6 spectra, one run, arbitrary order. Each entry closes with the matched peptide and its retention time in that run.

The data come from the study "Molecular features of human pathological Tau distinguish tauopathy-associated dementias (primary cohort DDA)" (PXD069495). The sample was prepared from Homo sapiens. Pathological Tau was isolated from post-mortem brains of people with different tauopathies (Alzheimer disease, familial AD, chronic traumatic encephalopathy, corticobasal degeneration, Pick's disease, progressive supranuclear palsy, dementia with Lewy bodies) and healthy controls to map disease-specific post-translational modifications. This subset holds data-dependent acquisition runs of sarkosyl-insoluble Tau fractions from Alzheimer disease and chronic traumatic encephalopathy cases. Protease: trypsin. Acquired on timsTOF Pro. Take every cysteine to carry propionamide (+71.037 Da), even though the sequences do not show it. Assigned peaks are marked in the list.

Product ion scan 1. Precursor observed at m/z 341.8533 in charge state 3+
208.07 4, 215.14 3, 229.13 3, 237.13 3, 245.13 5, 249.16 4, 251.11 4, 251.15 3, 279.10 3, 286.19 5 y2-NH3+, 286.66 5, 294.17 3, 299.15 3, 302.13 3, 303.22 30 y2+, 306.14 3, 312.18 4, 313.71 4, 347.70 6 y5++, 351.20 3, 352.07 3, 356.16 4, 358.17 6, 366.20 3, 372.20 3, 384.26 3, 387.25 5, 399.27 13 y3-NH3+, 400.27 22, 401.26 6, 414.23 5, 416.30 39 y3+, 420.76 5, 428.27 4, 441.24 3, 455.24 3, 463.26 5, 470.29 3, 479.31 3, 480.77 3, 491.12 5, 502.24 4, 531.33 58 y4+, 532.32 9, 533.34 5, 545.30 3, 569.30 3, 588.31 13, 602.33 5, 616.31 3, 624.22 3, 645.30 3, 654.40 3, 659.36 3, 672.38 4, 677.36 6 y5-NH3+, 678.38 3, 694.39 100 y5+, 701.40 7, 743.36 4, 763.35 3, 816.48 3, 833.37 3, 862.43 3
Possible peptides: {"TDLYDIKR": "95%"}
Retention time: 27.2 min

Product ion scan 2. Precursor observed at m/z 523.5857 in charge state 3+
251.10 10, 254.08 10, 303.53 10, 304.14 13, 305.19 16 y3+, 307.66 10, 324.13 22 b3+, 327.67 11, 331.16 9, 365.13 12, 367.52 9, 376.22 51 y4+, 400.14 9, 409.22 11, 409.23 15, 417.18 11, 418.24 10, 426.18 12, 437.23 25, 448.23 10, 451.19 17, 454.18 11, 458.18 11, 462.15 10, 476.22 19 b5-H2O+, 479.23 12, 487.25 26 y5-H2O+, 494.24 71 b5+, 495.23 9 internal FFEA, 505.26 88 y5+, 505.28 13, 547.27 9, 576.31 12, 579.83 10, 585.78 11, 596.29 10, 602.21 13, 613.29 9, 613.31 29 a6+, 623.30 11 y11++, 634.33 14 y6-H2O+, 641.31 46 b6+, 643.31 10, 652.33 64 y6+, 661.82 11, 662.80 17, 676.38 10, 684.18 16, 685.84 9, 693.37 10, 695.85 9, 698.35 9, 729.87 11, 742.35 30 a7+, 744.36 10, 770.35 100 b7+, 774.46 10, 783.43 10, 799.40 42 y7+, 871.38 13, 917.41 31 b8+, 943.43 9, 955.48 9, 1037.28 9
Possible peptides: {"ADHLGFEFFEASAK": "99%"}
Retention time: 68.1 min

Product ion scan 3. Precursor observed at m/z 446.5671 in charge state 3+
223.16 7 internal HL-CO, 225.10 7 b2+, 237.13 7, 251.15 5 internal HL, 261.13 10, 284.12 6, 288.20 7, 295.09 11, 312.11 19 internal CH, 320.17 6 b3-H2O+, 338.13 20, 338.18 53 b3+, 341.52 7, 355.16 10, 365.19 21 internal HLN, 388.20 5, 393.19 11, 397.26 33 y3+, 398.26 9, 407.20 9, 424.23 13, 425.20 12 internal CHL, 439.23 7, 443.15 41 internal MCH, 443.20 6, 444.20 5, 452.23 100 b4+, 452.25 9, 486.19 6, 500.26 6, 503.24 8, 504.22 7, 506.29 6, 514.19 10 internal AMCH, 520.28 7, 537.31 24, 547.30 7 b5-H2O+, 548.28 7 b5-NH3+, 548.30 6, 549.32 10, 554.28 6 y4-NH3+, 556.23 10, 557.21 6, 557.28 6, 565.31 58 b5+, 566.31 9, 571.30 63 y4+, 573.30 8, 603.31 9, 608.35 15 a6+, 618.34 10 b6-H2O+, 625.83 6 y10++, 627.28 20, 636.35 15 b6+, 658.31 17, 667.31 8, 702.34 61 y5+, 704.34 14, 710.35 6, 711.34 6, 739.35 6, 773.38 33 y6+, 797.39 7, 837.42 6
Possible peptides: {"SHLNLAMCHLK": "99%"}
Retention time: 30.3 min

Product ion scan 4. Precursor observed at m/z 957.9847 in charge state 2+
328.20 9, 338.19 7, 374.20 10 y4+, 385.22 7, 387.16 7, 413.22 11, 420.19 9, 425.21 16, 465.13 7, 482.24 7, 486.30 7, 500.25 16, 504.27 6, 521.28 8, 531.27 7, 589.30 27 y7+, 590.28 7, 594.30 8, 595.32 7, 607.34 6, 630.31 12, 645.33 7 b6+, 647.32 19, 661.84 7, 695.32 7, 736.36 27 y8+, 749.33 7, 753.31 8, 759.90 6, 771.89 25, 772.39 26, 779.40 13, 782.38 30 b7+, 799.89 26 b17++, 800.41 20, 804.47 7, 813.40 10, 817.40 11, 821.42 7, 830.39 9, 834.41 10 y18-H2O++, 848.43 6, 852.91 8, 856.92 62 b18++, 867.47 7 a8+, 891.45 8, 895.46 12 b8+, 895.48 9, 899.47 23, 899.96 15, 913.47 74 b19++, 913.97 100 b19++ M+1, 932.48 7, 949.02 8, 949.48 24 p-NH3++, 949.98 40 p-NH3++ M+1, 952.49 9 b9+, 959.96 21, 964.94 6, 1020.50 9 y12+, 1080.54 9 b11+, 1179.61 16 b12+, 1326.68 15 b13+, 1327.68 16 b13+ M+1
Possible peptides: {"TKEQASHLGGAVFSGAGNIA": "99%"}
Retention time: 48.3 min

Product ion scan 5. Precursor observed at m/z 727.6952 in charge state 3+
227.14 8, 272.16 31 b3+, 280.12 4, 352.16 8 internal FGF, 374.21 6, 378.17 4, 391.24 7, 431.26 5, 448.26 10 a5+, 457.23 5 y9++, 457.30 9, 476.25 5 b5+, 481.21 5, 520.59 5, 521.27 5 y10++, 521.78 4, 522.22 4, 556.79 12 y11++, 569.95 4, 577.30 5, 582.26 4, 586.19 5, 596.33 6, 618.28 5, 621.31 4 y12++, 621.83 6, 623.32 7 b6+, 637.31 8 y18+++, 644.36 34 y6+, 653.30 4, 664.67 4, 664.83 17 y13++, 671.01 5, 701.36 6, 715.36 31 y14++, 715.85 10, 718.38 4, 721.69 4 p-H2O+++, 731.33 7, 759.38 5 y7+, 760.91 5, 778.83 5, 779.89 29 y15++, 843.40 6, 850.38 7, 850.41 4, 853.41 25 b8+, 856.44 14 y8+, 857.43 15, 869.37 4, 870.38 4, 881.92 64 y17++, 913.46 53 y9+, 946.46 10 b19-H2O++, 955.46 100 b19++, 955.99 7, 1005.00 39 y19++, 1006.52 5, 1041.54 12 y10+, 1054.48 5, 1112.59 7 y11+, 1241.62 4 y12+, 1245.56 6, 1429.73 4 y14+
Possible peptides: {"TAVFGFETSEAKGPDGMALPR": "99%"}
Retention time: 70.1 min

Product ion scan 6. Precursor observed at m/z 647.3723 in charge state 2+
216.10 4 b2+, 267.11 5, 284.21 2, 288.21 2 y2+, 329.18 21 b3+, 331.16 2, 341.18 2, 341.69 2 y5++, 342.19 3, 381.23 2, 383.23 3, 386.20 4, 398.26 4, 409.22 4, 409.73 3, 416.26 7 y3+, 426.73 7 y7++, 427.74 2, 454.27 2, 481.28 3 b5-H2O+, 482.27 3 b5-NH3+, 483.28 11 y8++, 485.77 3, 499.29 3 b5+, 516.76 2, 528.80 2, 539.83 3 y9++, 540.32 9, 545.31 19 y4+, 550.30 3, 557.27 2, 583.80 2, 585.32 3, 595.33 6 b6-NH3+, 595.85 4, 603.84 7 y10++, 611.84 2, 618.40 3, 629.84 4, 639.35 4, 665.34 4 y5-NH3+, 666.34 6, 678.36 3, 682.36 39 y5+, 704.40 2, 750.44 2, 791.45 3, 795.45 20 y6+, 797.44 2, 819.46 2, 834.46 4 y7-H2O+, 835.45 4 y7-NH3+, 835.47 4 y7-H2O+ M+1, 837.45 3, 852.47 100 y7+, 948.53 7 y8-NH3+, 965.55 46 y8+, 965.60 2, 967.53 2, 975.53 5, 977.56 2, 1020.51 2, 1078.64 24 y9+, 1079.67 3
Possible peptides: {"SQLLGLHEQLR": "99%"}
Retention time: 42.2 min